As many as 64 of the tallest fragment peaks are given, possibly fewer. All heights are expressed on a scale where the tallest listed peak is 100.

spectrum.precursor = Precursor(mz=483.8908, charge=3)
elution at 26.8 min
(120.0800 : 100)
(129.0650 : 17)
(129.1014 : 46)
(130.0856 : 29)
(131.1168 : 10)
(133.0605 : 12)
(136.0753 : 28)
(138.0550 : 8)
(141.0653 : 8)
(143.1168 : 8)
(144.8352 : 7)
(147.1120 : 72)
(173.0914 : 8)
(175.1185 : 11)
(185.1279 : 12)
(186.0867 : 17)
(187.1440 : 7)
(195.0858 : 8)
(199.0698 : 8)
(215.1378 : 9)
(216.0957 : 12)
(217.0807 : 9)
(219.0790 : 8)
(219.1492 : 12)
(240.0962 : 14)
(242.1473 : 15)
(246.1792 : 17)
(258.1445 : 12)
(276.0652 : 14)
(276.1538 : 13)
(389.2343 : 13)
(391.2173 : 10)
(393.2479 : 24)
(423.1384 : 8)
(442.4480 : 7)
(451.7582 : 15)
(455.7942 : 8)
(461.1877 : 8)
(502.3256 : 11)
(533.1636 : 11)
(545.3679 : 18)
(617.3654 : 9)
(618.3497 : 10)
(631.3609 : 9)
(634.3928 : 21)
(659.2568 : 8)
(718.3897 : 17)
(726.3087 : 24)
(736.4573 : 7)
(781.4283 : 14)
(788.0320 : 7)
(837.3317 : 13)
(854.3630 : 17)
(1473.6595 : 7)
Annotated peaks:
* 147.11 = y1
* 276.15 = y2
* 389.23 = y3
* 502.33 = y4
* 631.36 = y5
* 718.39 = y6
* 276.07 = b2
* 533.16 = b4
* 129.10 = y1-H2O
* 130.09 = y1-NH3
* 258.14 = y2-H2O
What it could be:
1. DC[Carbamidomethyl]EQQASEIIEK: secure
Theoretical neutral mass: 1448.6453 Da
Backbone bonds with an ion: 8 of 11
Observed mass: 1448.651 Da
Residues whose order the peaks leave open: D1-C2, E3-Q4, Q5-A6

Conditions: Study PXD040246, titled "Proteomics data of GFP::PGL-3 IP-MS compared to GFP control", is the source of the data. Origin (species): Caenorhabditis elegans. Conditions of this sample: material: embryos; treatment: heat stress (26 °C); extract: GFP-Trap immunoprecipitation. Digestion was done with trypsin. Acquired on Orbitrap Exploris 480 with HCD.